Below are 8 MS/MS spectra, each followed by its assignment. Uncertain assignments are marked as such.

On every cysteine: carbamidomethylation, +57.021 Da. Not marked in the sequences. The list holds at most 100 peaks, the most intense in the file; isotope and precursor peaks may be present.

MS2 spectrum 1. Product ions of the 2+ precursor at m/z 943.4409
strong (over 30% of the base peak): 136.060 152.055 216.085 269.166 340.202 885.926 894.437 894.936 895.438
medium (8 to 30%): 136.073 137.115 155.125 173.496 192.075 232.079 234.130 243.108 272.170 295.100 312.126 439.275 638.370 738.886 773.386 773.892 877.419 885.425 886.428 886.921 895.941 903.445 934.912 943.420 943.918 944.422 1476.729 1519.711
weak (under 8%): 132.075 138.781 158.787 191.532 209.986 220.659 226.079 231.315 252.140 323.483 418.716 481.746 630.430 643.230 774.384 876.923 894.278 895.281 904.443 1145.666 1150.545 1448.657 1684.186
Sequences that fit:
1. NQS(ph)SEDILR(+10)DAQVANK(+8) (very high)
Calculated mass: 1884.8698 Da
Share of listed intensity explained: 52%
Species: Homo sapiens
Annotated peaks: 137.115 y1-18, 155.125 y1, 226.079 b2-17, 243.108 b2, 252.140 y2-17, 269.166 y2, 312.126 b3-98, 340.202 y3, 439.275 y4, 638.370 y6, 643.230 b6-98, 738.886 y13^2, 773.386 y14-98^2, 773.892 y14-98^2 iso1, 774.384 y14-98^2 iso2, 877.419 y15-18^2, 894.437 precursor-98^2, 894.936 precursor-98^2 iso1, 895.438 precursor-98^2 iso2, 895.941 precursor-98^2 iso3, 934.912 precursor-17^2, 1145.666 y10, 1150.545 b10-98, 1448.657 b13-98, 1476.729 y13, 1519.711 b14-98

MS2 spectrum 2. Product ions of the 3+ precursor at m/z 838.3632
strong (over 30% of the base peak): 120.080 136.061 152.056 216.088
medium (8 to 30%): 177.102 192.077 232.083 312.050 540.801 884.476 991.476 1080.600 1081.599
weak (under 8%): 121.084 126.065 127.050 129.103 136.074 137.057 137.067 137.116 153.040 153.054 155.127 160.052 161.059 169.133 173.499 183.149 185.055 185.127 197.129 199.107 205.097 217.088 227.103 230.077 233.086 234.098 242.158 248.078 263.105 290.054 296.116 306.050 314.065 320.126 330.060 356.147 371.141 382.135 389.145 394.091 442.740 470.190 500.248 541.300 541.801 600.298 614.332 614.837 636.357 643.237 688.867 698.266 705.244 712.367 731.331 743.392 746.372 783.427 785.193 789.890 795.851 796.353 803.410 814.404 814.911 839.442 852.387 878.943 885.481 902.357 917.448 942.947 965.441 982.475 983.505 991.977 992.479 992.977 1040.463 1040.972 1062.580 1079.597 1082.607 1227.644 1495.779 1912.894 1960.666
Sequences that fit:
1. GFDNPEENS(ph)SEFPVTFK(+8)EESK(+8) (low)
2. GFDNPEENSS(ph)EFPVTFK(+8)EESK(+8) (low)
The peaks do not settle the modification site.
Species: Homo sapiens
Annotated peaks, taking the likeliest candidate: 120.080 imm(F), 121.084 imm(F) iso1, 137.116 y1-18, 155.127 y1, 177.102 a2, 205.097 b2, 242.158 y2, 320.126 b3, 356.147 int. PEE, 442.740 y7^2, 470.190 int. NPEE, 500.248 y4, 540.801 y9^2, 541.300 y9^2 iso1, 541.801 y9^2 iso2, 614.332 y10^2, 614.837 y10^2 iso1, 636.357 y5, 643.237 b6-17, 783.427 y6, 884.476 y7, 885.481 y7 iso1, 942.947 y16-98^2, 991.476 y17-98^2, 991.977 y17-98^2 iso1, 992.479 y17-98^2 iso2, 992.977 y17-98^2 iso3, 1040.463 y17^2, 1040.972 y17^2 iso1, 1062.580 y9-18, 1080.600 y9, 1081.599 y9 iso1, 1082.607 y9 iso2, 1227.644 y10

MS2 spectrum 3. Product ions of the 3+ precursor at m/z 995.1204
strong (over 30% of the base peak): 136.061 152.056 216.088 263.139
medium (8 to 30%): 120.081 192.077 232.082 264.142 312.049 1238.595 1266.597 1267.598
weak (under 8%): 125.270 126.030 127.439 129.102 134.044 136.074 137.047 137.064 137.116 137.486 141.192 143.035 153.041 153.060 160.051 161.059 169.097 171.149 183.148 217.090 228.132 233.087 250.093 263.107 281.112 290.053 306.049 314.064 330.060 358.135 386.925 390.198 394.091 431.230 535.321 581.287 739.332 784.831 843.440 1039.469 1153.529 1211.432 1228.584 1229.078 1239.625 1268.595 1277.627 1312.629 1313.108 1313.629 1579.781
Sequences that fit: no confident match

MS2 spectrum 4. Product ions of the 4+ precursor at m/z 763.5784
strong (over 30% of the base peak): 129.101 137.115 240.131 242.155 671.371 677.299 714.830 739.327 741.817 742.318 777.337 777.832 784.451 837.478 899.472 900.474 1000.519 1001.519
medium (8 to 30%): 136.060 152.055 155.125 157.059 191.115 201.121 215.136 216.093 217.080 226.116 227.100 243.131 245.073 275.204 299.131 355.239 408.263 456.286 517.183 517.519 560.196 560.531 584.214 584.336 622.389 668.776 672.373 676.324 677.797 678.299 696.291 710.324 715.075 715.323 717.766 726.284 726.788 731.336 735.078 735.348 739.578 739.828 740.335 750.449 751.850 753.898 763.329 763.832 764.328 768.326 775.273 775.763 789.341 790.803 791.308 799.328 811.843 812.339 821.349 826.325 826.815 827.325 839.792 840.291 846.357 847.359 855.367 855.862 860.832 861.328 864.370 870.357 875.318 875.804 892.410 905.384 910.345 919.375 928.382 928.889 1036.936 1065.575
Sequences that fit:
1. R(+10)GLR(+10)DS(ph)HS(ph)SEEDEASSQTDLSQTISK(+8) (low)
2. R(+10)GLR(+10)DS(ph)HSS(ph)EEDEASSQTDLSQTISK(+8) (very low)
3. R(+10)GLR(+10)DSHS(ph)S(ph)EEDEASSQTDLSQTISK(+8) (very low)
The peaks do not settle the modification site.
Species: Homo sapiens
Annotated peaks, taking the likeliest candidate: 137.115 y1-18, 155.125 y1, 242.155 y2, 355.239 y3, 456.286 y4, 517.183 b12^3, 517.519 b12^3 iso1, 560.196 b13^3, 560.531 b13^3 iso1, 584.336 y5, 668.776 b11-98^2, 671.371 y6, 672.373 y6 iso1, 717.766 b11^2, 726.284 b12-98^2, 726.788 b12-98^2 iso1, 751.850 y14^2, 768.326 b6-17, 775.273 b12^2, 775.763 b12^2 iso1, 784.451 y7, 790.803 b13-98^2, 791.308 b13-98^2 iso1, 826.325 b14-98^2, 826.815 b14-98^2 iso1, 827.325 b14-98^2 iso2, 839.792 b13^2, 840.291 b13^2 iso1, 875.318 b14^2, 899.472 y8, 900.474 y8 iso1, 905.384 b7-17, 1000.519 y9, 1001.519 y9 iso1

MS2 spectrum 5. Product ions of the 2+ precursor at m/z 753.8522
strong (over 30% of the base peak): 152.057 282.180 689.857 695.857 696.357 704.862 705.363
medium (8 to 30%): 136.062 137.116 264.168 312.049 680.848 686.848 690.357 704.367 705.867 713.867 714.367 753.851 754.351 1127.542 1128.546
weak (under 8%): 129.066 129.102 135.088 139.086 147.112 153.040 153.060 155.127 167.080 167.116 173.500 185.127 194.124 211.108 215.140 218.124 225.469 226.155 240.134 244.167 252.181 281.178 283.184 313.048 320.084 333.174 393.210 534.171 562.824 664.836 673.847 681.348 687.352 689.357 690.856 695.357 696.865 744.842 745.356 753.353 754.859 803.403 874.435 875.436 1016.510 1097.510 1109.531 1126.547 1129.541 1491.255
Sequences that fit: no reliable match

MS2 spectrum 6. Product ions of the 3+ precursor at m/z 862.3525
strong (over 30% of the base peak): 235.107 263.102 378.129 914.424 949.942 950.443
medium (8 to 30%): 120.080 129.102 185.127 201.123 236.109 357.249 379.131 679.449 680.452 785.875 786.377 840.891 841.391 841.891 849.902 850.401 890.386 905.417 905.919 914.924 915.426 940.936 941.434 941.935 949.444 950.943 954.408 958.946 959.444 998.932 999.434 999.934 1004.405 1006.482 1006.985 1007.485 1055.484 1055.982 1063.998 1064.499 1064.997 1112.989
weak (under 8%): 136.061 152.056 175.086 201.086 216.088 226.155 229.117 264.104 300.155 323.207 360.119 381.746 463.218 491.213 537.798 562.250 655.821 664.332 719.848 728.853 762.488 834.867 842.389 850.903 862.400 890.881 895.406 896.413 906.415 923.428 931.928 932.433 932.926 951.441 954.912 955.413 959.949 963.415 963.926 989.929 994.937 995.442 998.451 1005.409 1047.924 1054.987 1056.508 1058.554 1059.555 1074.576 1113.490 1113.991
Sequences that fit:
1. DFDIAEQNES(ph)S(ph)DEESLR(+10)K(+8)ER(+10) (very high)
Calculated mass: 2584.0362 Da
Share of listed intensity explained: 32%
Species: Homo sapiens
Annotated peaks: 120.080 imm(F), 185.127 y1, 235.107 a2, 236.109 a2 iso1, 263.102 b2, 264.104 b2 iso1, 300.155 int. DIA, 360.119 b3-18, 378.129 b3, 379.131 b3 iso1, 463.218 a4, 491.213 b4, 537.798 y8^2, 562.250 b5, 834.867 y13-98^2, 963.415 y15-98^2, 963.926 y15-98^2 iso1, 998.932 y16-98^2, 999.434 y16-98^2 iso1, 999.934 y16-98^2 iso2, 1047.924 y16^2, 1112.989 y18-98^2, 1113.490 y18-98^2 iso1, 1113.991 y18-98^2 iso2

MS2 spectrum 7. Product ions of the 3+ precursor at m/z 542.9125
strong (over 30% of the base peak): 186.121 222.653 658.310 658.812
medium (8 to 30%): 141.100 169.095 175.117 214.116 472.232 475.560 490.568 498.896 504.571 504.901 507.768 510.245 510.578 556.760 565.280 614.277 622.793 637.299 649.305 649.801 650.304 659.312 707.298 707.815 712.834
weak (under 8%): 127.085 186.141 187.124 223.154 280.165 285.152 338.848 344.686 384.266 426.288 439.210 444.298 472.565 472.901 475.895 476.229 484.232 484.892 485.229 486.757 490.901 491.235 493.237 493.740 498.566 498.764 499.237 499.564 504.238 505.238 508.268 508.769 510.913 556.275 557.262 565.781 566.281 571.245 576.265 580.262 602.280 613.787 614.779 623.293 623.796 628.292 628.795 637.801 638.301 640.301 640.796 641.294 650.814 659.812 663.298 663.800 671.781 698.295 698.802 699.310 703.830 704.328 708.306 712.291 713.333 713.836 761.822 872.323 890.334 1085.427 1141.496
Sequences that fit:
1. NVADDTRS(ph)EDLRR (moderate)
2. NVADDT(ph)RSEDLRR (very low)
The peaks do not settle the modification site.
Species: Homo sapiens
Annotated peaks, taking the likeliest candidate: 175.117 y1, 186.121 a2, 187.124 a2 iso1, 214.116 b2, 222.653 y3^2, 223.154 y3^2 iso1, 280.165 y4^2, 285.152 b3, 344.686 y5^2, 426.288 y3-18, 444.298 y3, 507.768 y8-98^2, 508.268 y8-98^2 iso1, 508.769 y8-98^2 iso2, 510.245 precursor-98^3, 510.578 precursor-98^3 iso1, 510.913 precursor-98^3 iso2, 556.760 y8^2, 557.262 y8^2 iso1, 565.280 y9-98^2, 565.781 y9-98^2 iso1, 566.281 y9-98^2 iso2, 622.793 y10-98^2, 623.293 y10-98^2 iso1, 623.796 y10-98^2 iso2, 658.310 y11-98^2, 658.812 y11-98^2 iso1, 659.312 y11-98^2 iso2, 659.812 y11-98^2 iso3, 671.781 y10^2, 698.295 y11-18^2, 698.802 y11-18^2 iso1, 699.310 y11-18^2 iso2, 707.298 y11^2, 1085.427 b10-98

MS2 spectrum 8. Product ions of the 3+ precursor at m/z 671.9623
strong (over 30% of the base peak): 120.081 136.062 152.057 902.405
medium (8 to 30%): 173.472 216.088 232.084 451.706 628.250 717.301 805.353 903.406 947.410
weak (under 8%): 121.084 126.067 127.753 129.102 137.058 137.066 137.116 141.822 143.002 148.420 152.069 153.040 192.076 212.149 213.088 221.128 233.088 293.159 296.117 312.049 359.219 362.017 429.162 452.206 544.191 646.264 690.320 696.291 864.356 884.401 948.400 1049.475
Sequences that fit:
1. R(+10)GS(ph)PSAAFTFPDTDDFGK(+8) (high)
Calculated mass: 2012.8636 Da
Share of listed intensity explained: 46%
Species: Homo sapiens
Annotated peaks: 120.081 imm(F), 121.084 imm(F) iso1, 137.116 y1-18, 212.149 y2, 213.088 int. PD, 293.159 b3-98, 359.219 y3, 429.162 int. PDTD, 451.706 y8^2, 452.206 y8^2 iso1, 544.191 int. PDTDD, 628.250 b6-18, 646.264 b6, 690.320 y6, 717.301 b7, 805.353 y7, 884.401 y8-18, 902.405 y8, 903.406 y8 iso1, 947.410 b9-18, 948.400 b9-17, 1049.475 y9

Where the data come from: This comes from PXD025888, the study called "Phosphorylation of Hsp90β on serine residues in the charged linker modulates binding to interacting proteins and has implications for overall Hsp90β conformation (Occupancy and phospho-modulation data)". The specimen is from Homo sapiens. MS used: Orbitrap Fusion.